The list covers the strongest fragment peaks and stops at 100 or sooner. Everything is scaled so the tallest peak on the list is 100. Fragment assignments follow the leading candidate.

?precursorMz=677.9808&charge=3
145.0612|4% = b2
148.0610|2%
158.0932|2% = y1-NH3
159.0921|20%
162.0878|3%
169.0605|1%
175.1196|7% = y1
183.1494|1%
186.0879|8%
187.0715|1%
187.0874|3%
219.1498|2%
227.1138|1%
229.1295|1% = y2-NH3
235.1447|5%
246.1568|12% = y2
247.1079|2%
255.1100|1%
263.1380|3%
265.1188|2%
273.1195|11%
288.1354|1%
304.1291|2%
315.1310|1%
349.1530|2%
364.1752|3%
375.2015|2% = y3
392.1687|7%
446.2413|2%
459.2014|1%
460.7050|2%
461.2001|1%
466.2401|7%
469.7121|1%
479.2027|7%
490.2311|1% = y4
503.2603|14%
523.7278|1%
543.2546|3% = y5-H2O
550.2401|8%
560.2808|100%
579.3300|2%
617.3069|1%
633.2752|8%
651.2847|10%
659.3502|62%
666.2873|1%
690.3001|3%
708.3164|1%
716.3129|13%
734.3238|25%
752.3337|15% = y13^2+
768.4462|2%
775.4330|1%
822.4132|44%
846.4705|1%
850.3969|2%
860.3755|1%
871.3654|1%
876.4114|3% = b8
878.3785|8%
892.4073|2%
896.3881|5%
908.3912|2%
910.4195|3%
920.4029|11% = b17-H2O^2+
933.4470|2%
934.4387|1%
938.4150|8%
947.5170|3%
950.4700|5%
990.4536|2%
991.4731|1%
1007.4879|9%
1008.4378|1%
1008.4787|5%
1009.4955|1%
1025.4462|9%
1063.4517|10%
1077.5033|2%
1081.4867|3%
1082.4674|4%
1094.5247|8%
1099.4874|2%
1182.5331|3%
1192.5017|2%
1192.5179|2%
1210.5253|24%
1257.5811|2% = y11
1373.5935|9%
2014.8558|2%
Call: SGLD[+57.0215]VM[+15.9949]VTEEHLSADEAR (very weak) / [+57.0215]-SGLDVM[+15.9949]VTEEHLSADEAR (very weak)
Too few site-determining ions to place the modification firmly.

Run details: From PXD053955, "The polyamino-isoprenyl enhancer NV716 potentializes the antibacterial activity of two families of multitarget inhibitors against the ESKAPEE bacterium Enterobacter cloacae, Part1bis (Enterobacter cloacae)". This one is from Enterobacter cloacae. Experimental condition: strain: ATCC 23355; material: cell lysate; extract: streptavidin enrichment of click-labelled proteins. Cleaved with trypsin. Instrument of acquisition: Q Exactive Plus. Fragment peaks have been charge-reduced to 1+ wherever their charge could be determined.